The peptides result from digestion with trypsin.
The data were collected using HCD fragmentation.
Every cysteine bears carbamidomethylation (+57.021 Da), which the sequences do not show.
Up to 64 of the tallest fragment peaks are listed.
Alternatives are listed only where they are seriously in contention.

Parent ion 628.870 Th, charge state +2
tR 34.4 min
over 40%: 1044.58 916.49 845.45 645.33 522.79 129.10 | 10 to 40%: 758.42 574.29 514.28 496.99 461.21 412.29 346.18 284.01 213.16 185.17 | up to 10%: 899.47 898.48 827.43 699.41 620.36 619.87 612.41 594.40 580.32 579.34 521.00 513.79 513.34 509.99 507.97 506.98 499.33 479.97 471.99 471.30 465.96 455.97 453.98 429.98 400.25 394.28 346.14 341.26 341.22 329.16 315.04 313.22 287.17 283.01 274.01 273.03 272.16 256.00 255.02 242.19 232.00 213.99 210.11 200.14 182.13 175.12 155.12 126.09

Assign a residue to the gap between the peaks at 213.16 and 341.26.
The match is lysine (K): gap 128.10, residue mass 128.09.

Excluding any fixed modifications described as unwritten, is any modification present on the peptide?
No, there is none to report.

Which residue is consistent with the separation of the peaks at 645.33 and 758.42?
It works out to 113.09, which fits leucine or isoleucine (L/I) (residue mass 113.08).

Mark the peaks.
175.12 (y1), 185.17 (a2), 200.14 (internal KA), 213.16 (b2), 242.19 (internal IK), 272.16 (internal ASI), 287.17 (internal KAS), 313.22 (internal IKA), 329.16 (y3-NH3), 341.26 (b3), 346.18 (y3), 394.28 (b4-H2O), 400.25 (internal IKAS), 412.29 (b4), 461.21 (y4), 499.33 (b5), 513.79 (y10-H2O++), 514.28 (y10-NH3++), 522.79 (y10++), 574.29 (y5), 579.34 (y11++), 594.40 (b6-H2O), 612.41 (b6), 619.87 (precursor-H2O++), 620.36 (precursor-NH3++), 645.33 (y6), 758.42 (y7), 827.43 (y8-H2O), 845.45 (y8), 898.48 (y9-H2O), 916.49 (y9), 1044.58 (y10)

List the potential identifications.
VIKASIAIDNGR, 0.99

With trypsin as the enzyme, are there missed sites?
1; cleavage was missed after K3.

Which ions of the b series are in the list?
b2, b3, b4, b5 and b6.